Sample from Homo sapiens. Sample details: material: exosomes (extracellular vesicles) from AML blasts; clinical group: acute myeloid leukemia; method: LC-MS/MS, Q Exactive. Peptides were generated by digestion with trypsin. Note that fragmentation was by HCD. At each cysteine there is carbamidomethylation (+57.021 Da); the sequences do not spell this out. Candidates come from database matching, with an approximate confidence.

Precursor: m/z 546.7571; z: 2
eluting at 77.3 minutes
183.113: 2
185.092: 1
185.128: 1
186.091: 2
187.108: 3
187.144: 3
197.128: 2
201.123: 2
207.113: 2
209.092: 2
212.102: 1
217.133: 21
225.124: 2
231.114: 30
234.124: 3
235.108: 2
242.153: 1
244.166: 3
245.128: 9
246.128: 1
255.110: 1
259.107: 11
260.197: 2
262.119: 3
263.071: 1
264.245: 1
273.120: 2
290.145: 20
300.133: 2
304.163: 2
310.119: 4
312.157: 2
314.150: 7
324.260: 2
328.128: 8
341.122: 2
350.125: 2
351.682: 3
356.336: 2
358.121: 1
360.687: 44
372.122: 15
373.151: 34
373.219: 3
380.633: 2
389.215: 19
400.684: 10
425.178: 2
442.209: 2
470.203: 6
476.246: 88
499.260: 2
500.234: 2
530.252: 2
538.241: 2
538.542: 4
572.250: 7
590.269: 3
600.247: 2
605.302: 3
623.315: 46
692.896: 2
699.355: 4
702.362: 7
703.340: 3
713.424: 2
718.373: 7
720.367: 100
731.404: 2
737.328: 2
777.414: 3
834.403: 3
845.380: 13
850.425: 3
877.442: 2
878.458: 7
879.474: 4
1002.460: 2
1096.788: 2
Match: [-17.0265]-QFNPFSVDR [99%]
Modified residues: cyclisation to pyroglutamate on the N-terminus | Chemical formula: C50H69N13O15 | Backbone bonds with an ion: 6 of 8 | Protein match: 1-phosphatidylinositol 4,5-bisphosphate phosphodiesterase beta-2 (PLCB2, Q00722) | Neutral mass: 1091.500 Da | Residues whose order the peaks leave open: Q1-F2, D8-R9
Annotated peaks: y2+ (290.145); y3+ (389.215); y4+ (476.246); y5+ (623.315); y5++ (312.157); y6+ (720.367); y6++ (360.687); y7+ (834.403); b2+ (259.107); b3+ (373.151); b4+ (470.203); y2-NH3+ (273.120); y5-H2O+ (605.302); y6-H2O+ (702.362); y6-NH3+ (703.340); y6-H2O++ (351.682); b5-NH3+ (600.247); a2+ (231.114); a4+ (442.209); prec-NH3++ (538.241); int(SV) (187.108); int(FS-CO) (207.113); int(NP) (212.102); int(PF-CO) (217.133); int(FN-CO) (234.124); int(FS) (235.108); int(PF) (245.128); int(FN) (262.119)